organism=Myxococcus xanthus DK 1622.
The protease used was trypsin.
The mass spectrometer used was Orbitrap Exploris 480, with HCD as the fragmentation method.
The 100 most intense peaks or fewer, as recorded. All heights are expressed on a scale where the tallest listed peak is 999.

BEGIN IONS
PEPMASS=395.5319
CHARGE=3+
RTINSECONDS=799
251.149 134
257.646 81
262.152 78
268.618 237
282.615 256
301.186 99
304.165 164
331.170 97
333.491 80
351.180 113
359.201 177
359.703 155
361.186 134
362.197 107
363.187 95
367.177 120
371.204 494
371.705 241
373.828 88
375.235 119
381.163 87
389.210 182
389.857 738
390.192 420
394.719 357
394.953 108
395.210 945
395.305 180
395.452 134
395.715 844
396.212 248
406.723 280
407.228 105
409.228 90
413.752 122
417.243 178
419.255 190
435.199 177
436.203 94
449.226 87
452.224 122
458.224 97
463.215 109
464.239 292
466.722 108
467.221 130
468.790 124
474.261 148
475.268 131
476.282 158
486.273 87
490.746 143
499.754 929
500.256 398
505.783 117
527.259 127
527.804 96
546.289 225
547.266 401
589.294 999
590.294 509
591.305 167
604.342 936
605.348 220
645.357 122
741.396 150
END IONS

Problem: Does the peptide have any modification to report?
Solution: No, none to report.

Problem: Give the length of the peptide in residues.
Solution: Its length is 11 residues.

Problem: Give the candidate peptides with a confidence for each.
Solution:
- WADAHGATLSR, 99%

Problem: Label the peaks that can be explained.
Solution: y2 = 262.152 | y3 = 375.235 | y4 = 476.282 | y6 = 604.342 | y7 = 741.396 | y7 2+ = 371.204 | y8 2+ = 406.723 | y9 2+ = 464.239 | y10 2+ = 499.754 | y7-H2O 2+ = 362.197 | y10-H2O 2+ = 490.746 | p-NH3 3+ = 389.857 | y7 2+ isotope = 371.705 | p-NH3 3+ isotope = 390.192 | y8 2+ isotope = 407.228 | y10 2+ isotope = 500.256 | y6 isotope = 605.348

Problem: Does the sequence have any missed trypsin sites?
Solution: It has none.

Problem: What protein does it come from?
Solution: G domain-containing protein (MXAN_6892, Q1CX66), residues 541 to 551.

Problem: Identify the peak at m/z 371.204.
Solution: m/z 371.204, ion y7 2+, the last 7 residues (HGATLSR), charge 2+.

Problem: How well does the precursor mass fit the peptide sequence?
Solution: That is an error of +0.4 ppm, since the calculated m/z is 395.5317.